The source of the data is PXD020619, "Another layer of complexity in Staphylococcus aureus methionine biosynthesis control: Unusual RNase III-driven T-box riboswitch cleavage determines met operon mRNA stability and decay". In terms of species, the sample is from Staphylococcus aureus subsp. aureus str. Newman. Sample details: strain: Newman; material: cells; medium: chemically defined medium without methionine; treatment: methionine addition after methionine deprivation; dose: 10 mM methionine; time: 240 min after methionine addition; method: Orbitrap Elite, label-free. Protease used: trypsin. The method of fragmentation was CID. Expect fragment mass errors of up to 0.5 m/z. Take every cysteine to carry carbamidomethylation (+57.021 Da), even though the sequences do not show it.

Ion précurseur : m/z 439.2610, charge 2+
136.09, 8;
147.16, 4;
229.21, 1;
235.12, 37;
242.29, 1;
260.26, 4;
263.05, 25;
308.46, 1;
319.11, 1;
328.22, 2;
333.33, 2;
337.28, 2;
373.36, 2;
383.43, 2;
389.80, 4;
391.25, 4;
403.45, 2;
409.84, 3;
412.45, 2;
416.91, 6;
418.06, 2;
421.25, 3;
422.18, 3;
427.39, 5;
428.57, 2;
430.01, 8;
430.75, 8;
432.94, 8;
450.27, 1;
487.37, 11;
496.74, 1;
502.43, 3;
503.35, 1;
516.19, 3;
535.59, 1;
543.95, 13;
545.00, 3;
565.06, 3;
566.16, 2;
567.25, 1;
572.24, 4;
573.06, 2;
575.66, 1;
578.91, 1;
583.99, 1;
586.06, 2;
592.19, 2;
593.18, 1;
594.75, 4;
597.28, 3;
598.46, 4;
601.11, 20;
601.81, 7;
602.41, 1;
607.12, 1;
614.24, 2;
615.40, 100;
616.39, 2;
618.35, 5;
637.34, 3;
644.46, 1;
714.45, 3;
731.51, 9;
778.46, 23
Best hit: VYQNIIK, probability 99%
Theoretical neutral mass: 876.5069 Da
Mass error: +0.6 ppm
Intensity explained: 61%
Backbone bonds with an ion: 5 of 6
Organism: Staphylococcus aureus
Interpreted peaks:
136.09, 8 immonium Y;
147.16, 4 y1;
229.21, 1 n/a;
235.12, 37 a2;
242.29, 1 n/a;
260.26, 4 y2;
263.05, 25 b2;
308.46, 1 n/a;
319.11, 1 n/a;
328.22, 2 n/a;
333.33, 2 n/a;
337.28, 2 n/a;
373.36, 2 n/a;
383.43, 2 n/a;
389.80, 4 y6^2+;
391.25, 4 b3;
403.45, 2 n/a;
409.84, 3 n/a;
412.45, 2 n/a;
416.91, 6 n/a;
418.06, 2 n/a;
421.25, 3 n/a;
422.18, 3 n/a;
427.39, 5 n/a;
428.57, 2 n/a;
430.01, 8 n/a;
430.75, 8 n/a;
432.94, 8 n/a;
450.27, 1 n/a;
487.37, 11 y4;
496.74, 1 n/a;
502.43, 3 n/a;
503.35, 1 n/a;
516.19, 3 n/a;
535.59, 1 n/a;
543.95, 13 n/a;
545.00, 3 n/a;
565.06, 3 n/a;
566.16, 2 n/a;
567.25, 1 n/a;
572.24, 4 n/a;
573.06, 2 n/a;
575.66, 1 n/a;
578.91, 1 n/a;
583.99, 1 n/a;
586.06, 2 n/a;
592.19, 2 n/a;
593.18, 1 n/a;
594.75, 4 n/a;
597.28, 3 n/a;
598.46, 4 y5-17;
601.11, 20 n/a;
601.81, 7 n/a;
602.41, 1 n/a;
607.12, 1 n/a;
614.24, 2 n/a;
615.40, 100 y5;
616.39, 2 y5 isotope;
618.35, 5 b5;
637.34, 3 n/a;
644.46, 1 n/a;
714.45, 3 b6-17;
731.51, 9 b6;
778.46, 23 y6